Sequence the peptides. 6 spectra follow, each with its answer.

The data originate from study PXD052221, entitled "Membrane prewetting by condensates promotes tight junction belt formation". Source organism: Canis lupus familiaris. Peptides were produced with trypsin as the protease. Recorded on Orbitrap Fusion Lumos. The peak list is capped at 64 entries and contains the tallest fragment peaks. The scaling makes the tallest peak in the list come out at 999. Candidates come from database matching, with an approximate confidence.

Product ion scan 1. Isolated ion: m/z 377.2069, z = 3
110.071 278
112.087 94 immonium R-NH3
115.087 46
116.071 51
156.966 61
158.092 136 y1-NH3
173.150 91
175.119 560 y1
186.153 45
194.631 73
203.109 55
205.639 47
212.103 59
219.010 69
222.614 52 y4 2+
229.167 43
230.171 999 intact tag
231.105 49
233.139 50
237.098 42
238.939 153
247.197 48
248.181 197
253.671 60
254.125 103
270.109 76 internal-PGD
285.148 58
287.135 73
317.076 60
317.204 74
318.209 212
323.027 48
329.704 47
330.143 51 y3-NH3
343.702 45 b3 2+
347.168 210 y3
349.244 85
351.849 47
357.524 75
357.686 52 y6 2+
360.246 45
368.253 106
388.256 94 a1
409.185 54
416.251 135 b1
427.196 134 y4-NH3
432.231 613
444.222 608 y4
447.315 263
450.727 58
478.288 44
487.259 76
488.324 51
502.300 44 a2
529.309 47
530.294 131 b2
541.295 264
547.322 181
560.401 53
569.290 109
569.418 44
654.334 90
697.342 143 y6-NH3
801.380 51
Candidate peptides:
1) [TMT6plex]-WNRPGDR [98%]
Theoretical neutral mass: 1128.5991 Da
Precursor mass error: -0.2 ppm
Bond coverage: 5 of 6

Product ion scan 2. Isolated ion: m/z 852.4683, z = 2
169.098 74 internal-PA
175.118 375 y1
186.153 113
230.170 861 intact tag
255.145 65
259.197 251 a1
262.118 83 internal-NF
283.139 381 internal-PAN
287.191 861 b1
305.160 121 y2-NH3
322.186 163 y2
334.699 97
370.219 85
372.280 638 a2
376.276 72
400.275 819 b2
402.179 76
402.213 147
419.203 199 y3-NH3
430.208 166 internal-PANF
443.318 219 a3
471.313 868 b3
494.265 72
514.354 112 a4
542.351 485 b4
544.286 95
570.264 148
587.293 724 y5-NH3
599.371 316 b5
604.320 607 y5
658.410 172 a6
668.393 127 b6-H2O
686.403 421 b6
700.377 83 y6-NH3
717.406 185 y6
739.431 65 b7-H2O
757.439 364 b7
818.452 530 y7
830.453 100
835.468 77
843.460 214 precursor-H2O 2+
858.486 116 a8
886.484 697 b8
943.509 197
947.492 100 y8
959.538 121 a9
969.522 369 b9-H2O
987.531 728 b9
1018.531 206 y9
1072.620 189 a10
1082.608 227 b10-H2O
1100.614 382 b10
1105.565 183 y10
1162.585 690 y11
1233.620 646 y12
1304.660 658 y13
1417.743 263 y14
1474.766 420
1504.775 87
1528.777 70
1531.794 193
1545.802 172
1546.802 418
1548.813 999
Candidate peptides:
1) [TMT6plex]-GLAAGSAETLPANFR [99%]
Theoretical neutral mass: 1702.9205 Da
Precursor mass error: +0.9 ppm
Bond coverage: 12 of 14

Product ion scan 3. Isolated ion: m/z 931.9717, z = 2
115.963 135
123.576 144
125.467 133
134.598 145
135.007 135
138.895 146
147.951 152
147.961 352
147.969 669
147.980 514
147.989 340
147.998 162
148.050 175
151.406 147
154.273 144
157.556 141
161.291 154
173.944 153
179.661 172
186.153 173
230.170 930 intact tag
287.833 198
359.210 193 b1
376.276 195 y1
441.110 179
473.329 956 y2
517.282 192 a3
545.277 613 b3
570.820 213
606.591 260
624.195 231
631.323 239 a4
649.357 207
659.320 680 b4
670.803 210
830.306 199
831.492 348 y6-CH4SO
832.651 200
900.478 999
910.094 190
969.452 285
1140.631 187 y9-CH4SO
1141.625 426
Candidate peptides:
1) [TMT6plex]-EGENPPDGFM[Oxidation]APK[TMT6plex] [90%]
Theoretical neutral mass: 1861.9286 Da
Precursor mass error: +0.1 ppm
Bond coverage: 5 of 12

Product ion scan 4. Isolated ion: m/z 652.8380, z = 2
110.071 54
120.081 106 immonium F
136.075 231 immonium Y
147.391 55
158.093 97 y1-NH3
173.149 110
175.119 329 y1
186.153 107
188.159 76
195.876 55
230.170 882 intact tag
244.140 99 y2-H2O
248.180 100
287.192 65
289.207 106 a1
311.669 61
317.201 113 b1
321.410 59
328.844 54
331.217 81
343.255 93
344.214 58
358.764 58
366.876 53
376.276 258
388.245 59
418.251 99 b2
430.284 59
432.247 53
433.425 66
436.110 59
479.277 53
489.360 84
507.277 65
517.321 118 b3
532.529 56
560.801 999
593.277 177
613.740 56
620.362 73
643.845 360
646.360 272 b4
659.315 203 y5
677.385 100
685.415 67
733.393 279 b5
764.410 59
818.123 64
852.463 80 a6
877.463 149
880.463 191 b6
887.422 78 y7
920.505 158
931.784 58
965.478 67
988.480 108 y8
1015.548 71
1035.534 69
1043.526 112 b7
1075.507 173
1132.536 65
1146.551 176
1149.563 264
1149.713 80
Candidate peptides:
1) [TMT6plex]-STVESFYSR [99%]
Theoretical neutral mass: 1303.6611 Da
Precursor mass error: +0.2 ppm
Bond coverage: 8 of 8

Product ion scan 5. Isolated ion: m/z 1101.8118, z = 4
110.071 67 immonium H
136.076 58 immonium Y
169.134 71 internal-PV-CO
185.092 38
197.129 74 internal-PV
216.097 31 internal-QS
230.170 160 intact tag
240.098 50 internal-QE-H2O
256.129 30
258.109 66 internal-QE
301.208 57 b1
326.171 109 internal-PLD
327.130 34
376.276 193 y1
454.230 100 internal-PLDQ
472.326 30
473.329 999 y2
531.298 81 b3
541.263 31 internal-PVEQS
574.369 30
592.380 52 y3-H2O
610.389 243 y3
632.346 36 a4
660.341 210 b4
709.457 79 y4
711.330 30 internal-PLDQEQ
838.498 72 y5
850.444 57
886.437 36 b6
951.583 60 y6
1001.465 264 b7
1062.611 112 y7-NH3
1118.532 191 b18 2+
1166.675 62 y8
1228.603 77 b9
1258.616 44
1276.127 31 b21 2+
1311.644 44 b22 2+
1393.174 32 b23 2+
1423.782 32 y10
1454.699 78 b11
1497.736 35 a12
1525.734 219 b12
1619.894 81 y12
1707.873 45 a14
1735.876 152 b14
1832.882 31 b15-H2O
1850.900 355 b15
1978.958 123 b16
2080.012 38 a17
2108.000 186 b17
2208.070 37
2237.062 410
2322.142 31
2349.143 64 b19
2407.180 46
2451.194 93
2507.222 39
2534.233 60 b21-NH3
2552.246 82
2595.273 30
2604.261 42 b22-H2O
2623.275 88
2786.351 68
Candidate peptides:
1) [TMT6plex]-ATEEPEDARPEAPLDQEQITTAYPVEQSQLEVHPK[TMT6plex] [99%]
Theoretical neutral mass: 4403.2174 Da
Precursor mass error: +0.1 ppm
Bond coverage: 25 of 34

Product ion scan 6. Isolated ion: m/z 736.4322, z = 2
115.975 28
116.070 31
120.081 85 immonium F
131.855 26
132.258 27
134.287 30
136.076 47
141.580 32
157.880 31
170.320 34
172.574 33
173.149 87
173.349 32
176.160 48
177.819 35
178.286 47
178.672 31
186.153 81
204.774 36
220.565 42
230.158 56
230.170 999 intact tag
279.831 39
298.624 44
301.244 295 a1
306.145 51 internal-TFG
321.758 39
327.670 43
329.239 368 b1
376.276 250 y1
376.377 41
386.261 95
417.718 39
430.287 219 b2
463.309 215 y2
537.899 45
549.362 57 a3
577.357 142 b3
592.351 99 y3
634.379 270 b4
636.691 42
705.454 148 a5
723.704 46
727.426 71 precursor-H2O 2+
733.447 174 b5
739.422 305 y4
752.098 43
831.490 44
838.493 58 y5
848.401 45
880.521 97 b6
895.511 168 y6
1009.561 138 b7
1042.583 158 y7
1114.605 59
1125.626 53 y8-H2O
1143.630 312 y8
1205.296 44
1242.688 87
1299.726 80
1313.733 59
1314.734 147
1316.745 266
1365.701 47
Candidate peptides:
1) [TMT6plex]-VTFGVFESK[TMT6plex] [99%]
Theoretical neutral mass: 1470.8488 Da
Precursor mass error: +0.7 ppm
Bond coverage: 8 of 8